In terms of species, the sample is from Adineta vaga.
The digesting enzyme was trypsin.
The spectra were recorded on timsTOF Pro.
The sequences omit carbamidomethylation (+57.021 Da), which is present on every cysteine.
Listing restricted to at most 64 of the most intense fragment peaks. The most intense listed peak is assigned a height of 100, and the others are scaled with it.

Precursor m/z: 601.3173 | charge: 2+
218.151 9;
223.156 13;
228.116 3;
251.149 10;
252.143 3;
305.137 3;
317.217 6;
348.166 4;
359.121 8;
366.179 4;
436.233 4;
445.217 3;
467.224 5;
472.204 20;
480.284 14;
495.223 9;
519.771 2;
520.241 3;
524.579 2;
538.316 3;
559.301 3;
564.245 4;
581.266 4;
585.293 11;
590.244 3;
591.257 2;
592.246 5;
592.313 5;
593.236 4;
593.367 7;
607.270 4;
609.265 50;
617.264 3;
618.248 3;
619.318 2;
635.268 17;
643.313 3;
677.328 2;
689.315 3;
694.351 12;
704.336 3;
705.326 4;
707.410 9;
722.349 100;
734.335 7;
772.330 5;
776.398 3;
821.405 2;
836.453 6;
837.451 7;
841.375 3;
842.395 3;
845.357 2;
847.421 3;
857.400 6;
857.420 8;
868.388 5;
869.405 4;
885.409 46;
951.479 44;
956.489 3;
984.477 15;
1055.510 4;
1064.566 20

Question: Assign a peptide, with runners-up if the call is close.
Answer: HIDENLYVAK
Confidence in the match: 0.99

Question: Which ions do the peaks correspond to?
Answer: 218.151 (y(2)), 223.156 (a(2)), 251.149 (b(2)), 305.137 (b(5)^2), 317.217 (y(3)), 348.166 (b(3)-18), 359.121 (DEN internal), 366.179 (b(3)), 467.224 (a(4)), 472.204 (IDEN internal), 480.284 (y(4)), 495.223 (b(4)), 520.241 (ENLY internal), 581.266 (a(5)), 591.257 (b(5)-18), 592.246 (b(5)-17), 592.313 (p-18^2), 593.367 (y(5)), 609.265 (b(5)), 694.351 (a(6)), 704.336 (b(6)-18), 705.326 (b(6)-17), 707.410 (y(6)), 722.349 (b(6)), 836.453 (y(7)), 857.420 (a(7)), 868.388 (b(7)-17), 885.409 (b(7)), 951.479 (y(8)), 956.489 (a(8)), 984.477 (b(8)), 1055.510 (b(9)), 1064.566 (y(9))

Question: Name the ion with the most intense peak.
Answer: Identity of m/z 722.349: b(6) - the first 6 residues (HIDENL), charge 1+.

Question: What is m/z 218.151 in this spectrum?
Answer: The m/z 218.151 peak is y(2), meaning the last 2 residues (AK), charge 1+.